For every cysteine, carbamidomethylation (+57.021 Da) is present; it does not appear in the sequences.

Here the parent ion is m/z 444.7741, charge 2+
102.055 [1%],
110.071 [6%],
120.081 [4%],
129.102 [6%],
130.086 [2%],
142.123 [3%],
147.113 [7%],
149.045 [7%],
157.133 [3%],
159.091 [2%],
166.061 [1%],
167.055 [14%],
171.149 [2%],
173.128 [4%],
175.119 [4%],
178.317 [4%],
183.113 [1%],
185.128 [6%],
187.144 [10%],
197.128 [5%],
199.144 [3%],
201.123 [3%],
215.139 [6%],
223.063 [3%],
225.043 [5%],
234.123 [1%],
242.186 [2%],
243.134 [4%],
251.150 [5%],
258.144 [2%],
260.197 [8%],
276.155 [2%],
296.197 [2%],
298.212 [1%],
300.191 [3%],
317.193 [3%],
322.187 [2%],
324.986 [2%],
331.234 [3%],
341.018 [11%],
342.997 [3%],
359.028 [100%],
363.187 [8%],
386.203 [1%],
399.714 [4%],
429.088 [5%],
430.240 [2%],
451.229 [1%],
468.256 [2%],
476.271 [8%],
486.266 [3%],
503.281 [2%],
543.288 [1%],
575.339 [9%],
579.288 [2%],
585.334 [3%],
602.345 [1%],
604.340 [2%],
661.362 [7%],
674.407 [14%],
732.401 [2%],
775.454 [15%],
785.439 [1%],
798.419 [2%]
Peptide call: ITVVLSEK
Probability correct: 99%
Modifications: none
Molecular formula: C40H73N9O13
Precursor mass error: +1.0 ppm
Bonds covered: 7 of 7
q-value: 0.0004
Annotation: {"immonium E": 102.055, "y1-18": 129.102, "y1-17": 130.086, "y1": 147.113, "a2": 187.144, "b2-18": 197.128, "b2": 215.139, "y2-18": 258.144, "y2": 276.155, "b3-18": 296.197, "internal-TVV": 300.191, "y3": 363.187, "y4": 476.271, "y5": 575.339, "y6": 674.407, "y7": 775.454}
Probable second peptide in the scan: LHAEQLSSLHGSSLAAR, charge 4, m/z 444.99; its peaks: y1 175.119, b2 251.150, y3 317.193, b3 322.187, b4 451.229, b5 579.288, y6 604.340, y7 661.362, y8 798.419

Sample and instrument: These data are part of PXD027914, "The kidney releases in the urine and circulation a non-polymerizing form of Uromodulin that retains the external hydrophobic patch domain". Sample conditions: organism: Homo sapiens; method: Orbitrap Fusion Lumos, trypsin digest, EThcD. The sample was digested using trypsin. Precursors were fragmented using HCD.